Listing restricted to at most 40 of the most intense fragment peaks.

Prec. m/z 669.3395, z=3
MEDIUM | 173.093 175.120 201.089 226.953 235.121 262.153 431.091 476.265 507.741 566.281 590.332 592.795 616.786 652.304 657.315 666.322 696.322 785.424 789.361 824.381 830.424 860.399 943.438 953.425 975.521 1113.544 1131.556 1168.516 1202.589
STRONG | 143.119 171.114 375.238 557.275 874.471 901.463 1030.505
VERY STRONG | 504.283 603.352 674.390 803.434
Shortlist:
* TLITKGC[+57.0215]Q[+0.9840]AEADRAEVSR | 0.25
* TLITKGC[+57.0215]QAEADRAEVSR with an M+1 precursor | 0.15
Either deamidation, or the instrument picked a heavier isotope.
Measured neutral mass: 2004.997 Da
Fragment assignments under the best match:
175.12 y1
262.15 y2
616.79 y11 2+
789.36 y14 2+

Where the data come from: The sample originates from Homo sapiens. Sample details: strain: HEK293T; material: cells. Proteins were digested with trypsin. Which instrument? Orbitrap Fusion Lumos.